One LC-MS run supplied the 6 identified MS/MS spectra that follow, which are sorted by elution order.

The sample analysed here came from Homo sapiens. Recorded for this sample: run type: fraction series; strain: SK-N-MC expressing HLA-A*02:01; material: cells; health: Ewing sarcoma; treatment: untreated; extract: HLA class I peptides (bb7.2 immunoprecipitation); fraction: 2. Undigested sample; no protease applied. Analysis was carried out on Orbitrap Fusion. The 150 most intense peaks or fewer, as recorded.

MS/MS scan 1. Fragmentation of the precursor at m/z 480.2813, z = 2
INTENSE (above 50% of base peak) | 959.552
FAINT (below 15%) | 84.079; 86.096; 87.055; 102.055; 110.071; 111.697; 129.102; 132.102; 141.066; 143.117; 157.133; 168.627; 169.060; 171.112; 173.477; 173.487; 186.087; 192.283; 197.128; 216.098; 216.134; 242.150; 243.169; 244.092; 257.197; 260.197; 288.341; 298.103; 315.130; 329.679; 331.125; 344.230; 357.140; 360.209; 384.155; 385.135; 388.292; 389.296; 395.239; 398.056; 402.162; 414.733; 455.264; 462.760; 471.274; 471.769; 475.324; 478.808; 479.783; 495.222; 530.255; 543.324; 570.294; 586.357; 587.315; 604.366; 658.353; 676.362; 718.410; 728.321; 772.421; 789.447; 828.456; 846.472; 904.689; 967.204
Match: GIANESKKL
Match probability: 0.90
Not ruled out: nothing close
Modified residues: none | Calculated monoisotopic mass: 958.5447 Da | Measured neutral mass: 958.548 Da
Marked peaks: parent at 959.552, a(2) at 143.117, y(7) at 789.447, imm L/I at 86.096, b(2) at 171.112, y(6) at 718.410, imm K-NH3 at 84.079, y(2) at 260.197, y(4) at 475.324, y(5) at 604.366, ANE internal at 315.130, y(7)-NH3 at 772.421, ANES internal at 402.162, y(1) at 132.102, b(3) at 242.150, SKK internal at 344.230, y(3) at 388.292, b(8)^2 at 414.733, parent-NH3^2 at 471.769, parent-H2O^2 at 471.274, b(8) at 828.456, NES internal at 331.125, y(5)-H2O at 586.357, imm N at 87.055, y(2)-NH3 at 243.169, imm E at 102.055, y(3) isotope at 389.296

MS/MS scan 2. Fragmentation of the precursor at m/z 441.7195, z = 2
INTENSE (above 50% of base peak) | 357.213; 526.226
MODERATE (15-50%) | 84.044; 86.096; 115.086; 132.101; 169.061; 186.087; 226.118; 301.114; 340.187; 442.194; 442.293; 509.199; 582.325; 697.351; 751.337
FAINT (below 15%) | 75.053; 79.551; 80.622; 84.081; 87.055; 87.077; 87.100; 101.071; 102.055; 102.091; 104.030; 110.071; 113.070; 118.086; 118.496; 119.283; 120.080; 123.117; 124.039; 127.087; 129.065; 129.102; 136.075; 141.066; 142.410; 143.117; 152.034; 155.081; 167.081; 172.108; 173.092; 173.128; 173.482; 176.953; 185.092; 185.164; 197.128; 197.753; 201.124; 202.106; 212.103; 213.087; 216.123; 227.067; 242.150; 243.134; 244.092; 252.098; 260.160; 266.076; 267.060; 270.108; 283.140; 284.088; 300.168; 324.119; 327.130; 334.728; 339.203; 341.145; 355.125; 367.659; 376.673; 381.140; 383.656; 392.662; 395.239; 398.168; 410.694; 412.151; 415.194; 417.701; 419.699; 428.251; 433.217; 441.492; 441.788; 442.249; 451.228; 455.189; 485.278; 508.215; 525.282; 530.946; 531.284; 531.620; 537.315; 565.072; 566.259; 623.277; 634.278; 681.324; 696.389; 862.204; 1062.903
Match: GQDPGAPQL
Match probability: 0.99
Not ruled out: nothing close
Modified residues: none | Calculated monoisotopic mass: 881.4243 Da | Measured neutral mass: 881.424 Da
Marked peaks: b(6) at 526.226, y(3) at 357.213, PQ internal at 226.118, b(8) at 751.337, imm L/I at 86.096, y(6) at 582.325, b(2) at 186.087, y(3)-NH3 at 340.187, y(1) at 132.101, b(3) at 301.114, y(7) at 697.351, b(2)-NH3 at 169.061, b(6)-NH3 at 509.199, imm Q-NH3 at 84.044, b(3)-NH3 at 284.088, PG internal at 155.081, GA internal at 129.065, imm Q at 101.071, y(2)-H2O at 242.150, y(2)-NH3 at 243.134, DPG internal at 270.108, y(2) at 260.160, QDP internal at 341.145, y(4) at 428.251, b(7) at 623.277, b(4) at 398.168, b(6)-H2O at 508.215, b(5) at 455.189, b(4)-NH3 at 381.140, DP-CO internal at 185.092, DP internal at 213.087, PG-CO internal at 127.087, QD internal at 244.092, PGAPQ internal at 451.228, y(3)-H2O at 339.203, imm L/I isotope at 87.100

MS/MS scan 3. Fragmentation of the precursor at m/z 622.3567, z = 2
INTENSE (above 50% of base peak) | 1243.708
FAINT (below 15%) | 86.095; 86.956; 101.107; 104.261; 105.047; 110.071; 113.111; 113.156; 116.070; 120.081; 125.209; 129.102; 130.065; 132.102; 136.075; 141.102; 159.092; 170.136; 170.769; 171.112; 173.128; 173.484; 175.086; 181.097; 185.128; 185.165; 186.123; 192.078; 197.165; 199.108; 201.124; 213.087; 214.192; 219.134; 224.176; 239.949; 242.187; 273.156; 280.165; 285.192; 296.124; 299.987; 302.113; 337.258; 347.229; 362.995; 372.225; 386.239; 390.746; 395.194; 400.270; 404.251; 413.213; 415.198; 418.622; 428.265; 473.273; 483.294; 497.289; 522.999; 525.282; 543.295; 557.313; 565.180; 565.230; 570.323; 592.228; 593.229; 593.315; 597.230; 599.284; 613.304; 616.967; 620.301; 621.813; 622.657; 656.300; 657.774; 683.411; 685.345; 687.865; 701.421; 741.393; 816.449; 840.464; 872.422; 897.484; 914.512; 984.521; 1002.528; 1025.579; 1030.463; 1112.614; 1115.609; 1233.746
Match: KLWDPTVGKSL
Match probability: 0.90
Not ruled out: nothing close
Modified residues: none | Calculated monoisotopic mass: 1242.6972 Da | Measured neutral mass: 1242.699 Da
Marked peaks: parent at 1243.708, y(7) at 701.421, b(4) at 543.295, b(7) at 840.464, b(10) at 1112.614, b(8) at 897.484, b(9) at 1025.579, y(9) at 1002.528, y(4) at 404.251, imm L/I at 86.095, y(2) at 219.134, y(8) at 816.449, b(6) at 741.393, y(10) at 1115.609, y(9)-H2O at 984.521, b(3) at 428.265, y(3) at 347.229, imm W at 159.092, b(2) at 242.187, y(1) at 132.102, y(7)-H2O at 683.411, y(2)-H2O at 201.124, b(2)-H2O at 224.176, b(4)-H2O at 525.282, a(1) at 101.107, a(3) at 400.270, y(4)-H2O at 386.239, a(2) at 214.192

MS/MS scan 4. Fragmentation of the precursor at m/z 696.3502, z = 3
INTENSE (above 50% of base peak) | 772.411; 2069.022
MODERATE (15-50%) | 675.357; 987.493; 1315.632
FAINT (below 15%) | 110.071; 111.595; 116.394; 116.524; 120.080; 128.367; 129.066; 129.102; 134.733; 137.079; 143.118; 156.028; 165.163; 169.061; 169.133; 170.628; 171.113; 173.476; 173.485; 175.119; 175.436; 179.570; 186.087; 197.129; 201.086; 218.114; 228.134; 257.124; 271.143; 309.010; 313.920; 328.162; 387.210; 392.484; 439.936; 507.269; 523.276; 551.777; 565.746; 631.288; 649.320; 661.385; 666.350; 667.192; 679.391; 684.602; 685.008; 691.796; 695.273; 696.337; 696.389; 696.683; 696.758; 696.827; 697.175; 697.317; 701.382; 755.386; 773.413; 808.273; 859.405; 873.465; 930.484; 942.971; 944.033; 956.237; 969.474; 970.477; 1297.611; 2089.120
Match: GQAATMEGIGAIGGTPPAFNRA
Match probability: 0.90
Not ruled out: nothing close
Modified residues: none | Calculated monoisotopic mass: 2086.0266 Da | Measured neutral mass: 2086.029 Da
Marked peaks: y(7) at 772.411, y(10) at 987.493, b(15) at 1315.632, y(6) at 675.357, QAA internal at 271.143, y(7) isotope at 773.413, b(2) at 186.087, b(9) at 859.405, y(9) at 930.484, b(2)-NH3 at 169.061, b(3) at 257.124, imm F at 120.080, y(20)-NH3^2 at 942.971, y(8) at 873.465, b(15)-H2O at 1297.611, y(7)-NH3 at 755.386, y(4) at 507.269, b(4) at 328.162, GI internal at 171.113, GIG internal at 228.134, GI-CO internal at 143.118, GA internal at 129.066

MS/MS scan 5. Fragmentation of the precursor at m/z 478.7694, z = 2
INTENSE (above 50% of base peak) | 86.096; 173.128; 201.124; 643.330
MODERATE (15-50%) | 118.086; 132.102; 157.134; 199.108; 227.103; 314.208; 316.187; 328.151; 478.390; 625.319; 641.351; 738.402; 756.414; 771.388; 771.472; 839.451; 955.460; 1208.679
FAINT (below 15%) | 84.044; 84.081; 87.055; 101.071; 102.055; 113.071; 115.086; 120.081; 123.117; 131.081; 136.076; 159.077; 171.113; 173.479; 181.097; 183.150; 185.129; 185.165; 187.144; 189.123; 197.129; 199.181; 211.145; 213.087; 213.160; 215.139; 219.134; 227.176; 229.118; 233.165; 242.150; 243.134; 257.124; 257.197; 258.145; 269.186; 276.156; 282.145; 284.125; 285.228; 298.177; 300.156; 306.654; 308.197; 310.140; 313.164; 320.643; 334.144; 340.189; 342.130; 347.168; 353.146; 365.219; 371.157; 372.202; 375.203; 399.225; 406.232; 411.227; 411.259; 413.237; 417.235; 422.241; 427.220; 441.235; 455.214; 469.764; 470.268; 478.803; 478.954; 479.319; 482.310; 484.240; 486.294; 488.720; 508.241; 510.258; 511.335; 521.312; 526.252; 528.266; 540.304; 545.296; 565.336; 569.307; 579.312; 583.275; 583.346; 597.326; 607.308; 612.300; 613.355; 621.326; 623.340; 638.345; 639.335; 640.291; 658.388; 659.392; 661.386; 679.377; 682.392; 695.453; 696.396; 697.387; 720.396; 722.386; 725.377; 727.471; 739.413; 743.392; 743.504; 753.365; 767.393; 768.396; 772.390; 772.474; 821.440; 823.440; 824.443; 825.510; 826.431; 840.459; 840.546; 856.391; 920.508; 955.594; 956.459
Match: SLLPETPTV
Match probability: 0.99
Not ruled out: nothing close
Modified residues: none | Calculated monoisotopic mass: 955.5226 Da | Measured neutral mass: 955.524 Da
Marked peaks: imm L/I at 86.096, y(6) at 643.330, b(2) at 201.124, a(2) at 173.128, y(3) at 316.187, b(3) at 314.208, y(1) at 118.086, y(6)-H2O at 625.319, b(8) at 839.451, b(7) at 738.402, PET internal at 328.151, PE internal at 227.103, TP internal at 199.108, b(6) at 641.351, y(7) at 756.414, y(4) at 417.235, y(2) at 219.134, TP-CO internal at 171.113, PET-H2O internal at 310.140, PETPT internal at 526.252, y(3)-H2O at 298.177, b(6)-H2O at 623.340, b(8)-H2O at 821.440, b(8) isotope at 840.459, parent-H2O^2 at 469.764, imm E-H2O at 84.044, b(5) at 540.304, LL-CO internal at 199.181, LP internal at 211.145, LL internal at 227.176, y(4)-H2O at 399.225, LP-CO internal at 183.150, y(5)-H2O at 528.266, TPT internal at 300.156, TP-H2O internal at 181.097, LPET internal at 441.235, TPT-H2O internal at 282.145, a(6) at 613.355, LPE internal at 340.189, b(7)-H2O at 720.396, imm E at 102.055, b(4) at 411.259
Probable second peptide in the scan: ALLGRLAEL/2 at m/z 478.30, with y(1) at 132.102, b(2) at 185.129, b(5) at 511.335, y(6) at 658.388, b(7) at 695.453, y(7) at 771.472

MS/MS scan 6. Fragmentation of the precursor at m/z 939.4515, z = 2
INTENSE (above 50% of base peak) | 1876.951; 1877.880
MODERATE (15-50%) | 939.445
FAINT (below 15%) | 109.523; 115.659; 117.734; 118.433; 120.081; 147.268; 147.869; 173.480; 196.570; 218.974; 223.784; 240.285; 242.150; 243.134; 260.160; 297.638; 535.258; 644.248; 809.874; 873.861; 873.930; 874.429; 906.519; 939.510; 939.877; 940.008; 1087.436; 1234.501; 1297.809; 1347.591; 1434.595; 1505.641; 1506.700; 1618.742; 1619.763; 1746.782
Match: FLQDSDHEDFLSAIQL
Match probability: 0.90
Not ruled out: nothing close
Modified residues: none | Calculated monoisotopic mass: 1876.8843 Da | Measured neutral mass: 1876.888 Da
Marked peaks: parent at 1877.880, parent^2 at 939.445, b(13) at 1505.641, b(14) at 1618.742, b(15) at 1746.782, y(2)-H2O at 242.150, b(14)^2 at 809.874, b(11) at 1347.591, b(9) at 1087.436, b(10) at 1234.501, b(12) at 1434.595, imm F at 120.081, y(2)-NH3 at 243.134, y(2) at 260.160